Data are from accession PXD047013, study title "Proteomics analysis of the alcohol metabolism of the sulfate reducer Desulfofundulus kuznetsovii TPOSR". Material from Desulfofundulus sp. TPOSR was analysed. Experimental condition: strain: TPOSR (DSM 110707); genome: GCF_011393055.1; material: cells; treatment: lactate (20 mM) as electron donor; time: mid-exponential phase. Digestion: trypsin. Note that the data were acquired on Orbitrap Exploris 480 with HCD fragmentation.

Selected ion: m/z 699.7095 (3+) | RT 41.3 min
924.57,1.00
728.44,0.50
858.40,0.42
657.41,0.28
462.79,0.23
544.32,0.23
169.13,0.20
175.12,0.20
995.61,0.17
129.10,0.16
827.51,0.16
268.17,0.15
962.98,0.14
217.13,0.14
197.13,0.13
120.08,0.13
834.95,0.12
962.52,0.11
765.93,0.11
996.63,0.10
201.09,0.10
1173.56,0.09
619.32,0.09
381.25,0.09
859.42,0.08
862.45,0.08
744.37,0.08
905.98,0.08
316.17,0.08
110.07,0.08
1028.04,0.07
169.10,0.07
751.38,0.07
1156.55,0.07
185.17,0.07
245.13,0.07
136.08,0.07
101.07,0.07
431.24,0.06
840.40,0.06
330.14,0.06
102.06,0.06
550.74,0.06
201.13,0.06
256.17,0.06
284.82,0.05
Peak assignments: y9 924.57, y7 728.44, b10 858.40, y6 657.41, y9^2+ 462.79, y5 544.32, int PV-28 169.13, y1 175.12, y10 995.61, y8 827.51, int APV 268.17, int PF-28 217.13, int PV 197.13, imm(F) 120.08, b13 1173.56, int PVAI 381.25, int PFA 316.17, b2-18 169.10, b13-17 1156.55, int PF 245.13, y4 431.24, b10-18 840.40, int SGAN 330.14
First choice: VSGDGLSGANPFAPVAIINAAR (90%)
PTMs: none | Elemental formula: C92H149N27O29 | Monoisotopic mass: 2096.1015 Da | Precursor mass error: +2.5 ppm | Share of listed intensity explained: 70% | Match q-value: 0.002 | Neutral mass: 2096.107 Da | Cleavage: one end was not made by the enzyme